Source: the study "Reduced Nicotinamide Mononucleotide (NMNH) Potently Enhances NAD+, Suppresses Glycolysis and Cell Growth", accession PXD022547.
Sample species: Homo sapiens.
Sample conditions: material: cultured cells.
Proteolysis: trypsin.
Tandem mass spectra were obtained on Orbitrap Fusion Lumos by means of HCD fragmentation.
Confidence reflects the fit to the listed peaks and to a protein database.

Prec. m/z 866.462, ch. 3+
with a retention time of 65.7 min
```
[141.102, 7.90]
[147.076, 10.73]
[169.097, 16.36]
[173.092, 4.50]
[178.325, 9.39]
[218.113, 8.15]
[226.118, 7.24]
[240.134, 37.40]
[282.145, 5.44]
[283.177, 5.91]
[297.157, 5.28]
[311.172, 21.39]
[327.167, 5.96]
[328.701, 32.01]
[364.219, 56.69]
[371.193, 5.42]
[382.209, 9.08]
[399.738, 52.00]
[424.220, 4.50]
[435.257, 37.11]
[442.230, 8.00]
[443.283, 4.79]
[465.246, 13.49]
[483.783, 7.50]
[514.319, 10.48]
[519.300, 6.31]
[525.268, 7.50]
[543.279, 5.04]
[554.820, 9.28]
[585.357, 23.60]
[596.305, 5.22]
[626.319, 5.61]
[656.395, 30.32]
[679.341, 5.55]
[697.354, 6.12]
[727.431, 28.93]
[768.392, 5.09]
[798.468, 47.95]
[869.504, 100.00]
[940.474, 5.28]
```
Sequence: (+229.16)-AAAAAAAAAPAAAATAPTTAATTAATAAQ, probability 0.90
PTMs: a TMT 6/10/11-plex tag on the N-terminus | Chemical formula: C107[13C]4H186N31[15N]O39 | Calculated mass: 2596.3659 Da | Cleavages seen: 9 of 28 | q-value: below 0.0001 | Organism: Homo sapiens | Measured neutral mass: 2596.364 Da | Residues whose order the peaks leave open: A1-A3, P10-A27
Peaks accounted for: 869.504 b9; 798.468 b8; 240.134 int(AAP); 656.395 b6; 727.431 b7; 585.357 b5; 311.172 int(AAAP); 147.076 y1; 514.319 b4; 382.209 int(PAAAA); 218.113 y2; 442.230 int(PTTAA); 371.193 int(TAPT); 543.279 int(PTTAAT); 443.283 b3